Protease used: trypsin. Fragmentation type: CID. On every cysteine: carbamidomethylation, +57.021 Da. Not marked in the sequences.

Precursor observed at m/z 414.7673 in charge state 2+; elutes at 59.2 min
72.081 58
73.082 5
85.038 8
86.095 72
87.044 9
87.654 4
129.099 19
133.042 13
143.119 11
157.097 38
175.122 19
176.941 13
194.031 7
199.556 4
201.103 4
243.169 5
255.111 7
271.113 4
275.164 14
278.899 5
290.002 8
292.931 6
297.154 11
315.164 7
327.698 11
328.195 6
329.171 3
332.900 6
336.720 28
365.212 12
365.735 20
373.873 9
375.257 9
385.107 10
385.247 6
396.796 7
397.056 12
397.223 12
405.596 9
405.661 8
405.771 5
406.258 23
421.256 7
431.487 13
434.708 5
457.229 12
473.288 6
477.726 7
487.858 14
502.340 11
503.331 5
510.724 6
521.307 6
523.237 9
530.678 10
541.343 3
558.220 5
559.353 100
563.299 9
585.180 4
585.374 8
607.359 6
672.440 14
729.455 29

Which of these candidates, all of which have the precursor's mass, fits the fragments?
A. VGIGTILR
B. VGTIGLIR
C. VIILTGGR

VGIGTILR (A). The number of matched b and y ions is 8 for A, 6 for B and 2 for C.

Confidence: 0.99
Fragment annotation:
- imm. V, 72.081
- imm. L/I, 86.095
- b2, 157.097
- y1, 175.122
- y6(2+), 336.720
- IGTI internal, 385.247
- p-H2O(2+), 405.771
- p-NH3(2+), 406.258
- y4, 502.340
- b6, 541.343
- y5, 559.353
- y6, 672.440
- y7, 729.455